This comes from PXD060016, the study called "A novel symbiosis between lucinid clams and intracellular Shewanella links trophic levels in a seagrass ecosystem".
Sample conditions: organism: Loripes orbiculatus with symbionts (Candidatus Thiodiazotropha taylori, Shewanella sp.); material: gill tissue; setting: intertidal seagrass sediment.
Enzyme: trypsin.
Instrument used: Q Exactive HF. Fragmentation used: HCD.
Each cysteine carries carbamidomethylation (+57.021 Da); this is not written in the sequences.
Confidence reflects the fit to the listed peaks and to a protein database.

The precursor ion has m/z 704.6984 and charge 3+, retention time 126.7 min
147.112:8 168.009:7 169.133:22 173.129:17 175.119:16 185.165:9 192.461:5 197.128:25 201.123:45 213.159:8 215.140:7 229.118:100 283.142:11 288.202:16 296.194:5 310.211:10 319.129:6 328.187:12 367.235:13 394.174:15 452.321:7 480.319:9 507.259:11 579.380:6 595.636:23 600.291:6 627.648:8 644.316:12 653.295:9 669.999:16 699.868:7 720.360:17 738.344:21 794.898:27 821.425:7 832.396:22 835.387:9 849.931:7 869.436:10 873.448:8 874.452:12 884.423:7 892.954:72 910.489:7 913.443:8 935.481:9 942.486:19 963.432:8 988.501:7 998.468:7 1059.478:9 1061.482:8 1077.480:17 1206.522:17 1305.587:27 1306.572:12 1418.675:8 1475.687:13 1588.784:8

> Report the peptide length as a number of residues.
Number of residues: 19.

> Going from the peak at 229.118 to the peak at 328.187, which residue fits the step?
Here the gap is 99.069, a match for valine (V) with its residue mass of 99.068.

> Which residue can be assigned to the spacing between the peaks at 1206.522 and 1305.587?
Gap of 99.065 observed, consistent with residue mass 99.068 for valine (V).

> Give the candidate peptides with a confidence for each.
* VEVPVLGIVENMSTHICSK: 0.99

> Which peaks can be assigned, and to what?
- b2, 229.118
- y16++, 892.954
- a2, 201.123
- y11, 1305.587
- y14++, 794.898
- internal VP, 197.128
- y16+++, 595.636
- internal VP-CO, 169.133
- y7, 832.396
- y13++, 738.344
- y17++, 942.486
- y9, 1077.480
- y10, 1206.522
- y3, 394.174
- internal PVLG, 367.235
- y13, 1475.687
- y5, 644.316
- b3, 328.187
- y4, 507.259
- internal PVL, 310.211
- internal VL-CO, 185.165
- internal PVLGI, 480.319
- y9-H2O, 1059.478
- y11++, 653.295
- y12, 1418.675
- y1, 147.112
- y8, 963.432
- internal VL, 213.159
- y14, 1588.784
- internal VPV, 296.194